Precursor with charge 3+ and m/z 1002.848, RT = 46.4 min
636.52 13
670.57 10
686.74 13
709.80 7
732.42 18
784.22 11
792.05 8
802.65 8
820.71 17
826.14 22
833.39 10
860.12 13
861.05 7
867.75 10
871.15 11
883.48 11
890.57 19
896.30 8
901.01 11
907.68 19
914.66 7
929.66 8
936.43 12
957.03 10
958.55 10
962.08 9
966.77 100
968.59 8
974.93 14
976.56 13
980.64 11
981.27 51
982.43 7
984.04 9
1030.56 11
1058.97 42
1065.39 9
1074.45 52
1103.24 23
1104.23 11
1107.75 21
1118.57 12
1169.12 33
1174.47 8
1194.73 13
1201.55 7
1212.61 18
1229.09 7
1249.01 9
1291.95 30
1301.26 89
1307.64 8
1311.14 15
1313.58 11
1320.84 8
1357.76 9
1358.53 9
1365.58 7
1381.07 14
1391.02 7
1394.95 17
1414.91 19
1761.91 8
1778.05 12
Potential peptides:
1. EYIPAVEAGLRDAM[+15.9949]EN[+0.9840]GVLAGYPLVDVK - 0.80
Marked peaks: 670.57 (y6); 833.39 (y7); 890.57 (y8); 1074.45 (y10); 1103.24 (y21^2); 1301.26 (y25^2); 966.77 (b18^2); 1058.97 (b20^2); 1169.12 (b22^2); 1381.07 (b26^2); 1212.61 (y12-H2O); 1357.76 (y26^2 or a13)

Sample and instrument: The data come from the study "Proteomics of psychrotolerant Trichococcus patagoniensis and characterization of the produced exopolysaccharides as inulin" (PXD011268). Organism(s): Trichococcus patagoniensis. The sample: strain: DSM 18806T; material: cells; treatment: growth at 30 °C; extract: French press lysate, in-gel tryptic digest; fraction: gel slice a. Digestion enzyme: trypsin. How were the spectra acquired? On LTQ Orbitrap, using CID. Expect fragment mass errors of up to 0.5 m/z.